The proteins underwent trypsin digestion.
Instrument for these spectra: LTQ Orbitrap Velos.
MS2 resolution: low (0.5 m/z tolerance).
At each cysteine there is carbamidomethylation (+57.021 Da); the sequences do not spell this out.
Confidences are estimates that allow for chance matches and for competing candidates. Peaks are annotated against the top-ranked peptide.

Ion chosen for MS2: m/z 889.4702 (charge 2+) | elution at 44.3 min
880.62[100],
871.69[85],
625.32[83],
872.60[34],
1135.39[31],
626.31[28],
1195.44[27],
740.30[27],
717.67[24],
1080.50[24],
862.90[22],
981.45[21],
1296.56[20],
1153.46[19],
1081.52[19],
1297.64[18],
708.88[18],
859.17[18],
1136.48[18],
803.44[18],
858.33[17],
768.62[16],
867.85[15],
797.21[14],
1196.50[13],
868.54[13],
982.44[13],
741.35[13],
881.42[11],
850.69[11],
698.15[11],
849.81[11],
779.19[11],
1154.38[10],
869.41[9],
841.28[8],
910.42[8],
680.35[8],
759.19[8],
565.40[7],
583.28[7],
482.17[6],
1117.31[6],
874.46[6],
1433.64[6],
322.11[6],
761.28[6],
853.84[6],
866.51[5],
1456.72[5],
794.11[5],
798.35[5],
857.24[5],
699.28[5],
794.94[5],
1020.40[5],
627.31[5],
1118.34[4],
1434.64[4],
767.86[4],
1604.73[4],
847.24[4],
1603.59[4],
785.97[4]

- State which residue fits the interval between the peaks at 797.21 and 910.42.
  Spacing 113.21 -> leucine or isoleucine (L/I), residue mass 113.08.

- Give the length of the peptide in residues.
  Number of residues: 16.

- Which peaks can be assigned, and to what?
  y(2) +FR: 322.11
y(5) +GFV: 625.32
y(6) +D: 740.30
y(7) +K: 868.54
y(8) +L: 981.45
y(9) +V: 1080.50
y(10) +D: 1195.44
y(11) +T: 1296.56
y(12) +H: 1433.64
y(13)++ +T: 767.86
y(14)++ +A: 803.44
y(15)++ +T: 853.84
b(5): 482.17
b(6) +T: 583.28
b(7) +D: 698.15
b(8) +V: 797.21
b(9) +L: 910.42
b(11) +KD: 1153.46
b(14) +GFV: 1456.72
b(15) +F: 1603.59
b(8)-H2O: 779.19
b(10)-H2O: 1020.40
b(11)-H2O: 1135.39
prec-H2O++: 880.62
y(5) isotope: 626.31
b(7) isotope: 699.28
y(6) isotope: 741.35
b(8) isotope: 798.35
y(7) isotope: 869.41
y(8) isotope: 982.44
y(9) isotope: 1081.52
b(11) isotope: 1154.38
y(10) isotope: 1196.50
y(11) isotope: 1297.64
y(12) isotope: 1434.64
b(15) isotope: 1604.73

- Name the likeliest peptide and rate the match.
  ATATHTDVLKDGFVFR
Assignment confidence: firm